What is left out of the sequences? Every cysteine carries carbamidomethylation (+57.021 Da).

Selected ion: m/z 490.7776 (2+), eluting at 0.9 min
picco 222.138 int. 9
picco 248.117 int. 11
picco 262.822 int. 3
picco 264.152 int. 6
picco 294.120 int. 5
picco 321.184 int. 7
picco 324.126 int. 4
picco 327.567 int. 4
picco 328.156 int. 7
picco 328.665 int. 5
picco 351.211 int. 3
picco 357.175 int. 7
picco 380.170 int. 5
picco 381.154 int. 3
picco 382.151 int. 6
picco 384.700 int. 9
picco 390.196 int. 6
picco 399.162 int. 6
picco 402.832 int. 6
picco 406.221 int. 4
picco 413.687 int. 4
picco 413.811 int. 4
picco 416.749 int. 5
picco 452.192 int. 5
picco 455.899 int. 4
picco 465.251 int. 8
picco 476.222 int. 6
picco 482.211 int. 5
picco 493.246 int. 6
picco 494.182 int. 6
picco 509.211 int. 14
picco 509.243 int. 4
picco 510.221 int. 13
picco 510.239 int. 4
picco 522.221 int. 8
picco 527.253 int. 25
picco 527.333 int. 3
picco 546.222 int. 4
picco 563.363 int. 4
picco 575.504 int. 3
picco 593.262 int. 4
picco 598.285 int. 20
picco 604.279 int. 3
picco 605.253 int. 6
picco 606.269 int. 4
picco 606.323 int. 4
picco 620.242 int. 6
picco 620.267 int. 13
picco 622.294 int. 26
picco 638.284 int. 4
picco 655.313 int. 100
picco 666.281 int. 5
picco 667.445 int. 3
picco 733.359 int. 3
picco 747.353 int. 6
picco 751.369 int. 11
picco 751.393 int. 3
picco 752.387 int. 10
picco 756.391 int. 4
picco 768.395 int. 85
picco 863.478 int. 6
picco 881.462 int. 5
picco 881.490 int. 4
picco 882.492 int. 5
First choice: VILGAHNEK (0.99)
Elemental formula: C43H73N13O13
Theoretical neutral mass: 979.5451 Da
Explained intensity: 50%
Bond coverage: 6 of 8
From protein: Plasminogen (PLG, P06868)
Taxon: Bos taurus
Measured neutral mass: 979.541 Da
Explained peaks:
y6++ 328.156
y7++ 384.700
y3 390.196
y4-H2O 509.243
y4-NH3 510.221
y4 527.253
y5 598.285
y6-NH3 638.284
y6 655.313
y7-NH3 751.369
y7 768.395
y8-H2O 863.478
y8 881.490

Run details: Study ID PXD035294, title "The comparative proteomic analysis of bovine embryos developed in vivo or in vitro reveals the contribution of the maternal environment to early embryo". Species: Bos taurus. Sample conditions: material: pool of 4 embryos; time: 8-12 cell stage. Enzyme used for proteolysis: trypsin. Acquisition was done on timsTOF.